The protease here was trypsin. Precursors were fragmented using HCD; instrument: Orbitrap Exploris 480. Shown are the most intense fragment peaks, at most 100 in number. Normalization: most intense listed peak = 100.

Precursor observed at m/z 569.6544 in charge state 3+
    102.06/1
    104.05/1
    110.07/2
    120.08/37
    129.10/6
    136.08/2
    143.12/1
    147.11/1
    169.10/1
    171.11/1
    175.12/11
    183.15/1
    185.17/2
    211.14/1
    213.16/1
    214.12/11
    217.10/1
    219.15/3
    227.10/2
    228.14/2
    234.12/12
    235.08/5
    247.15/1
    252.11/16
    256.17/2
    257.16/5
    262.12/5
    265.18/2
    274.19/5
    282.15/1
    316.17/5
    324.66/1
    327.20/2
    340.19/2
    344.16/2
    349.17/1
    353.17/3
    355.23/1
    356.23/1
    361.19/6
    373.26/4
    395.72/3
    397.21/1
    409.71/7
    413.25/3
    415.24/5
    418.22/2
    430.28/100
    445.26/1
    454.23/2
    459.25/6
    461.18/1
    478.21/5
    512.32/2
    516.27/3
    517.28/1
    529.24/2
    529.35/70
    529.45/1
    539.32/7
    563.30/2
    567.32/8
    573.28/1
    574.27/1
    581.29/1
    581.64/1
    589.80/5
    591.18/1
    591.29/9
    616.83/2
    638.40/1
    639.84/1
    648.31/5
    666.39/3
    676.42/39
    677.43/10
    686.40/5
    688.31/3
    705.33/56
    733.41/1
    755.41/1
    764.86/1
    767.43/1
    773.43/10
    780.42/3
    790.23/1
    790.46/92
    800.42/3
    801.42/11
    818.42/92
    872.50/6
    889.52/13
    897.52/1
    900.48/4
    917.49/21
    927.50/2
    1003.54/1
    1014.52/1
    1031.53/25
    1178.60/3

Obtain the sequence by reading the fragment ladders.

With m/z 569.6544 and charge 3+, the precursor has a neutral mass of 1705.941 Da.

Start at 19.018 (water plus a proton) and follow the y series from the C-terminus:
y1 175.12: +156.10 = R
y2 274.19: +99.07 = V
y3 373.26: +99.07 = V
y4 430.28: +57.02 = G
y5 529.35: +99.07 = V
y6 676.42: +147.07 = F
y7 790.46: +114.04 = N
y8 889.52: +99.06 = V
Remaining mass between the last y ion and MH+: 817.43 = an unread stretch

Starting from a proton (1.007), the b series reads from the N-terminus:
b2 252.11: +251.10 = a gap that may be H + N (this step gives no order)
b4 478.21: +226.10 = a gap that may be E + P (this step gives no order)
b5 591.29: +113.08 = L/I
b6 648.31: +57.02 = G
b7 705.33: +57.02 = G
b8 818.42: +113.09 = L/I
b9 917.49: +99.07 = V
b10 1031.53: +114.04 = N
b11 1178.60: +147.07 = F

That gives <251.10><226.10>LGGLVNFVGVVR; these steps do not settle the rest. Each L may be isoleucine.

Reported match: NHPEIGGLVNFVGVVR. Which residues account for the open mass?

251.10 Da is NH, whose residues add up to 251.102.
226.10 Da is PE, whose residues add up to 226.095.
Its calculated mass is 1705.926 Da, and the precursor gives 1705.941.

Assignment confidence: 0.99
Peak labels:
m/z 102.06: E immonium
m/z 110.07: H immonium
m/z 120.08: F immonium
m/z 143.12: int. IG-CO
m/z 171.11: int. IG
m/z 175.12: y1
m/z 185.17: int. LV-CO
m/z 213.16: int. LV
m/z 214.12: int. VN
m/z 219.15: int. FV-CO
m/z 227.10: int. PE
m/z 228.14: int. IGG
m/z 234.12: int. NF-CO
m/z 235.08: b2-NH3
m/z 247.15: int. FV
m/z 252.11: b2
m/z 256.17: int. VGV
m/z 257.16: y2-NH3
m/z 262.12: int. NF
m/z 265.18: y5++
m/z 274.19: y2
m/z 324.66: b6++
m/z 327.20: int. LVN
m/z 340.19: int. PEI
m/z 344.16: b7-H2O++
m/z 353.17: b7++
m/z 355.23: int. VGVV
m/z 356.23: y3-NH3
m/z 361.19: int. VNF
m/z 373.26: y3
m/z 397.21: int. PEIG
m/z 409.71: b8++
m/z 413.25: y4-NH3
m/z 430.28: y4
m/z 454.23: int. PEIGG
m/z 459.25: b9++
m/z 461.18: b4-NH3
m/z 478.21: b4
m/z 512.32: y5-NH3
m/z 516.27: b10++
m/z 529.35: y5
m/z 567.32: int. PEIGGL
m/z 573.28: b5-H2O
m/z 574.27: b5-NH3
m/z 581.29: b11-NH3++
m/z 589.80: b11++
m/z 591.29: b5
m/z 648.31: b6
m/z 676.42: y6
m/z 688.31: b7-NH3
m/z 705.33: b7
m/z 773.43: y7-NH3
m/z 790.46: y7
m/z 818.42: b8
m/z 872.50: y8-NH3
m/z 889.52: y8
m/z 917.49: b9
m/z 1003.54: a10
m/z 1031.53: b10
m/z 1178.60: b11